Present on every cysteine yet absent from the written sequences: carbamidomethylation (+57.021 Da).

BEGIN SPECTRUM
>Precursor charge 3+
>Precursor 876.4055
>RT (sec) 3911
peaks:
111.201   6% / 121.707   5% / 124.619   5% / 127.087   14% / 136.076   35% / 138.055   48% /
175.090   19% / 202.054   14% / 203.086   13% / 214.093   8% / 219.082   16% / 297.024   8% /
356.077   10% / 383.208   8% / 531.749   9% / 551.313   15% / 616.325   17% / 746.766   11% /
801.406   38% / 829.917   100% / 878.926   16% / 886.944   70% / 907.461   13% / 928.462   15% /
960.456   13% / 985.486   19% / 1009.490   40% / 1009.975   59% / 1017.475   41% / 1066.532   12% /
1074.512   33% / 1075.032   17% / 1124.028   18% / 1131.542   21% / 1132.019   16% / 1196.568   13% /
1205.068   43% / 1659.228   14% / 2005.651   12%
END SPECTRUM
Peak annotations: 551.313 y9++, 801.406 y14++, 829.917 y15++ +G, 886.944 y16++ +N, 960.456 y17++ +M(+15.99), 1017.475 y18++ +N, 1131.542 y20++ +DL, 203.086 b2 +AM, 928.462 y17-CH4SO++, 985.486 y18-CH4SO++, 175.090 a2, 136.076 immonium Y
Possible sequences:
* AMYDLNM(+15.99)NGPSNSDFTNPLTRPR - 0.60
* AM(+15.99)YDLNMNGPSNSDFTNPLTRPR - 0.30
These differ only in where the modification sits.
Protein's organism: Homo sapiens
Neutral mass: 2626.195 Da

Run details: Sample from Homo sapiens. The digesting enzyme was trypsin. For these spectra the fragmentation method was HCD.